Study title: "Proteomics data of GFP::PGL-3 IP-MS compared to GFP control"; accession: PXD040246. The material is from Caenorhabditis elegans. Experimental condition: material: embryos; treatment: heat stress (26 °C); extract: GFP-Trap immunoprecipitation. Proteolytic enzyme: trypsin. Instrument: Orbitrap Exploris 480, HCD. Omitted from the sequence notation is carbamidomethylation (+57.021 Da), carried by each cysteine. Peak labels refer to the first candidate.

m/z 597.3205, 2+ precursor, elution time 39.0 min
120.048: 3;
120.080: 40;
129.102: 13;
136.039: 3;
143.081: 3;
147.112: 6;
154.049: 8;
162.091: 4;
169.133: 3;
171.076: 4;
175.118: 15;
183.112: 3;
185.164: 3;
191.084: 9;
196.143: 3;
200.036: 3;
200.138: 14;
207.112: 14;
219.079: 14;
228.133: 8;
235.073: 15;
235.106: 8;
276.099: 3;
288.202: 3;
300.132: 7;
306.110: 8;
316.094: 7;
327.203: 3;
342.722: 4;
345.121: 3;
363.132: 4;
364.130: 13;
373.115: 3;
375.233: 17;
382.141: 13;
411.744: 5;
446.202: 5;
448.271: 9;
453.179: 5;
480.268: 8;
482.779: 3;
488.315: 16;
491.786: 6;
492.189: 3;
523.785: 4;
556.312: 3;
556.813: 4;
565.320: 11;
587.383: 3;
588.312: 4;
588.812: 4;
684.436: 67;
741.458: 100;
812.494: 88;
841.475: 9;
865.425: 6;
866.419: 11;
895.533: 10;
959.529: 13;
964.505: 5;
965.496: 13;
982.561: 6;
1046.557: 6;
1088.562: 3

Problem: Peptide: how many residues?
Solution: Length: 11 residues.

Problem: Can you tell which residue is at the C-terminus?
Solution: Arginine (R)

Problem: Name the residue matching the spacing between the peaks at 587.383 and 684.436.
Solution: Gap: 97.053 | Match: proline (P) | Residue mass: 97.053

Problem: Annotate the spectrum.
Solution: {"Imm-F": 120.080, "y1": 175.118, "int(M[Oxidation]A-CO)": 191.084, "a2": 207.112, "int(M[Oxidation]A)": 219.079, "int(SM[Oxidation])": 235.073, "b2": 235.106, "int(M[Oxidation]AG)": 276.099, "y2": 288.202, "int(SM[Oxidation]A)": 306.110, "y6²⁺": 342.722, "int(SM[Oxidation]AG)": 363.132, "b3-H2O": 364.130, "y3": 375.233, "b3": 382.141, "b5-CH4SO": 446.202, "y9-CH4SO²⁺": 448.271, "b4": 453.179, "y9²⁺": 480.268, "y4": 488.315, "y10-CH4SO²⁺": 491.786, "b5-H2O": 492.189, "y10²⁺": 523.785, "p-CH4SO²⁺": 565.320, "y5": 587.383, "p-H2O²⁺": 588.312, "p-H2O²⁺+i": 588.812, "y6": 684.436, "y7": 741.458, "y8": 812.494, "y9-CH4SO": 895.533, "y9": 959.529, "y10-CH4SO": 982.561, "y10": 1046.557}

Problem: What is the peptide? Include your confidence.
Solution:
- FSM[Oxidation]AGPVLSIR (0.99)

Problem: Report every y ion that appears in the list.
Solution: y1, y2, y3, y4, y5, y6, y7, y8, y9 and y10.

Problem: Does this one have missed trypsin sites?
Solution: No missed sites.

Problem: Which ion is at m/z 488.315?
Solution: m/z 488.315 is y4: the last 4 residues (LSIR), charge 1+.

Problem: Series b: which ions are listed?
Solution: b2, b3 and b4.